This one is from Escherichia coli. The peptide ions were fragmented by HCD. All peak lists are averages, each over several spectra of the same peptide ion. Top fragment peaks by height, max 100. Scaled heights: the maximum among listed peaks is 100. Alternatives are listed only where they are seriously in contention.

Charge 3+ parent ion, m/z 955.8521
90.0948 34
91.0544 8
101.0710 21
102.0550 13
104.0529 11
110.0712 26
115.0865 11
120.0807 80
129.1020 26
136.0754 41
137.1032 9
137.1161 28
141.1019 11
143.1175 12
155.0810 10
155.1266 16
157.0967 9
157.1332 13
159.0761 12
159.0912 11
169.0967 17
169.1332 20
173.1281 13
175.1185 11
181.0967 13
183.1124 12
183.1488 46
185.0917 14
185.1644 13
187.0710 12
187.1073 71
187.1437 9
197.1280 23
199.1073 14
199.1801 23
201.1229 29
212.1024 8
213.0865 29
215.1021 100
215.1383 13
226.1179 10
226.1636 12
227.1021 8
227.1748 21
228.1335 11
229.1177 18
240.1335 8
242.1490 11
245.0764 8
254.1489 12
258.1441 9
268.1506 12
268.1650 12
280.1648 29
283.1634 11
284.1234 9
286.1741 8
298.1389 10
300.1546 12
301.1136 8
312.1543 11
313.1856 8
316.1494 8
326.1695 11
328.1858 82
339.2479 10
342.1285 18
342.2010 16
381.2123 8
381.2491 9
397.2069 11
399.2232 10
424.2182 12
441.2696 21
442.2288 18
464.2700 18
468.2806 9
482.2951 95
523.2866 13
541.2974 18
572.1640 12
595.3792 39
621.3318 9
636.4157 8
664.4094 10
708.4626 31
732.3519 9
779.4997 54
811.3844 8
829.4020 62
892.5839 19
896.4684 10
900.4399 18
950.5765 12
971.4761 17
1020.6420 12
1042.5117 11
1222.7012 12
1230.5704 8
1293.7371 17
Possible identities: {"SGSPLVIGLGMGENFIASDQLALLPVTR(+10)": "fairly confident, 90%"}
Modifications: a heavy SILAC label on R28 | Elemental formula: C121[13C]6H211N29[15N]4O39S | Calculated monoisotopic mass: 2864.5345 Da | Share of listed intensity explained: 27% | Source protein: Glutamine--fructose-6-phosphate aminotransferase [isomerizing] (glmS, P17169) | Residues: 175-202 | Species: Escherichia coli | Order not shown by the fragments: S1-L5, I7-I16, S18-D19, P25-V26, T27-R28
Peak annotations: y2 (286.1741) | y4 (482.2951) | y5 (595.3792) | y6 (708.4626) | y7 (779.4997) | y8 (892.5839) | y9 (1020.6420) | y11 (1222.7012) | y12 (1293.7371) | b5 (442.2288) | b6 (541.2974) | y2-H2O (268.1650) | y7-H2O++ (381.2491) | b5-H2O (424.2182) | b6-H2O (523.2866) | int(GLG) (228.1335) | int(GEN) (301.1136) | int(QLA) (313.1856) | Q immonium (101.0710) | E immonium (102.0550) | M immonium (104.0529) | F immonium (120.0807)